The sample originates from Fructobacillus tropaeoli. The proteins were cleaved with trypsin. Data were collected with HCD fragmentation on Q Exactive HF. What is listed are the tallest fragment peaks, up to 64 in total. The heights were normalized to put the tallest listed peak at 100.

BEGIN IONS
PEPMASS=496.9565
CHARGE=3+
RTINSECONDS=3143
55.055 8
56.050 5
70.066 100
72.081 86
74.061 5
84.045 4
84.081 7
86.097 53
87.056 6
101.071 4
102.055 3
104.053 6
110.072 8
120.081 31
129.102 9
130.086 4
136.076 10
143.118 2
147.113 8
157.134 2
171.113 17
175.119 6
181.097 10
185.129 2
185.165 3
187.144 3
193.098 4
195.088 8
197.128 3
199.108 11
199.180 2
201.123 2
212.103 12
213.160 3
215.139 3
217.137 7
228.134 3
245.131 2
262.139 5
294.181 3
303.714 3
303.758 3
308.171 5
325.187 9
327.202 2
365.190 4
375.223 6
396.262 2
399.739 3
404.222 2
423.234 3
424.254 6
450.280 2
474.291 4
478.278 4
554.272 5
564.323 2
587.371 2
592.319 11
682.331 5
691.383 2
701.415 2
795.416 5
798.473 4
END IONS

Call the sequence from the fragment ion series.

Precursor m/z 496.9565 at 3+ works out to 1487.848 Da neutral mass.

y series from the C-terminal end, starting value H2O + H+ (19.018):
y1 147.113: +128.095 = K
y2 262.139: +115.026 = D
y3 375.223: +113.084 = L/I
y4 474.291: +99.068 = V
y5 587.371: +113.080 = L/I
y6 701.415: +114.044 = N
y7 798.473: +97.058 = P
Delta mass, final y ion to intact peptide (MH+): 690.38 = an unresolved gap

In the b series, reading runs from the N-terminus and begins at a proton (1.007):
b2 195.088: +194.081 = a mass that would fit G + H
b3 308.171: +113.083 = L/I
b4 365.190: +57.019 = G
b5 478.278: +113.088 = L/I
b6 592.319: +114.041 = N
b7 691.383: +99.064 = V

Result: [194.081 Da]LGLNVPNLVLDK, incomplete where a mass is shown. Any L could be I.

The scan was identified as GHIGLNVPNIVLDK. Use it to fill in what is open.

Gap 194.081 -> GH (194.080)
The whole peptide comes to 1487.846 Da, against 1487.848 measured.

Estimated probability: 99%
Fragment matches:
70.066  P immonium
72.081  V immonium
74.061  y1^2
84.081  K-NH3 immonium
86.097  L/I immonium
87.056  N immonium
110.072  H immonium
129.102  y1-H2O
130.086  y1-NH3
143.118  int IG-CO
147.113  y1
171.113  int IG
185.165  int IV-CO
195.088  b2
197.128  int VP
212.103  int PN
213.160  int IV
228.134  int LN
262.139  y2
308.171  b3
325.187  int PNI
327.202  int LNV
365.190  b4
375.223  y3
399.739  y7^2
424.254  int LNVP
450.280  a5
474.291  y4
478.278  b5
564.323  a6
587.371  y5
592.319  b6
691.383  b7
701.415  y6
798.473  y7